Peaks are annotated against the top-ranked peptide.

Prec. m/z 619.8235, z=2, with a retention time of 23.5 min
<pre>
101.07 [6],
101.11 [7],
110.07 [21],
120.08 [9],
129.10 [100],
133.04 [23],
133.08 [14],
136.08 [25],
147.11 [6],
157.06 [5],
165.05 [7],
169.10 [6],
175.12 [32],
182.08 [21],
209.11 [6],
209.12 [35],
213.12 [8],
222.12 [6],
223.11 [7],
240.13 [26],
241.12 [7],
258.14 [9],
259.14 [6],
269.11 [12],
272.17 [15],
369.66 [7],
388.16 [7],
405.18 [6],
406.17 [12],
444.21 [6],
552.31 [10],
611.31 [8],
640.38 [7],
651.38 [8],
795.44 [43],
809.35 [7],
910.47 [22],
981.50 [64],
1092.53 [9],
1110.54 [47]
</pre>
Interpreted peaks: 175.12 is y1; 552.31 is y4; 651.38 is y5; 795.44 is y7; 910.47 is y8; 981.50 is y9; 1110.54 is y10; 258.14 is b2; 444.21 is b4; 259.14 is y2-17; 1092.53 is y10-18; 240.13 is b2-18; 241.12 is b2-17; 101.11 is a1; 611.31 is prec-17^2+; 136.08 is Y immonium
Best match: KEADGSVYITR 99%
Molecular formula: C53H87N15O19 | Mass error: +1.8 ppm | Share of listed intensity explained: 48% | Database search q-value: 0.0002 | Residues whose order the peaks leave open: G5-S6, Y8-T10

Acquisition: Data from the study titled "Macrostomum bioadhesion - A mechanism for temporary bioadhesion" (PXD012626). Sample from Macrostomum lignano. Recorded for this sample: strain: DV1; material: tail tissue; extract: deglycosylated. Digestion protease: trypsin. MS/MS on Q Exactive, fragmentation by HCD.